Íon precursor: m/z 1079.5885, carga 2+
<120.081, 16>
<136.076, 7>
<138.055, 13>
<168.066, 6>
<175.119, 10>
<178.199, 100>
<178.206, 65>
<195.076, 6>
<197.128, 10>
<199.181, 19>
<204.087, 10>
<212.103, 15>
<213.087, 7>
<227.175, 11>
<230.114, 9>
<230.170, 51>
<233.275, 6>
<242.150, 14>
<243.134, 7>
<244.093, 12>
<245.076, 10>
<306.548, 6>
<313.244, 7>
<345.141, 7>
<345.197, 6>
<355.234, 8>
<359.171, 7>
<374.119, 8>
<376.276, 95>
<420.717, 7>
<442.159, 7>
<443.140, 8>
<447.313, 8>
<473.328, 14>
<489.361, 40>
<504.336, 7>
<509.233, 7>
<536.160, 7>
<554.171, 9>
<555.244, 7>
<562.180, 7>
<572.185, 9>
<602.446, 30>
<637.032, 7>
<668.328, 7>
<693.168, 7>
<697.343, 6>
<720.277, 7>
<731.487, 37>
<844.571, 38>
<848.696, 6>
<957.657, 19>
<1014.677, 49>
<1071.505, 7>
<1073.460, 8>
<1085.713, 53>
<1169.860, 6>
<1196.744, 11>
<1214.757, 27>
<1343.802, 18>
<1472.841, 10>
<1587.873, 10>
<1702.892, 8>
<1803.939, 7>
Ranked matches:
#1 LLQTDDEEEAGLLELLK[TMT6plex] (very high)
PTMs: a TMT 6/10/11-plex tag on K17; Formula: C92[13C]4H161N20[15N]O34; Precursor mass error: +0.2 ppm; Bond coverage: 15 of 16; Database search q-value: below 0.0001; Organism: Mus musculus; Measured neutral mass: 2157.162 Da; Order taken from the database: none
Peak annotations:
376.276,y1
489.361,y2
602.446,y3
731.487,y4
844.571,y5
957.657,y6
1014.677,y7
1085.713,y8
1214.757,y9
1343.802,y10
1472.841,y11
1587.873,y12
1702.892,y13
1803.939,y14
227.175,b2
355.234,b3
1073.460,b9
1196.744,y9-H2O
668.328,b6-H2O
199.181,a2
212.103,internal QT-H2O
230.114,internal QT
242.150,internal LQ
243.134,internal LE
245.076,internal DE
345.141,internal QTD
374.119,internal DEE
230.170,tag ion

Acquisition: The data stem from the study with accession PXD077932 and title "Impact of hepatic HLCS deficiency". The sample was taken from Mus musculus. Experimental condition: run type: fraction series; material: liver; genotype: Hlcs floxed; time: 24 h fasted; tmt mix: eGFP-injected control and iCre-injected Hlcs liver knockout; fraction: 15. Protein digestion was performed with trypsin. Instrument: Orbitrap Fusion Lumos (fragmentation by HCD).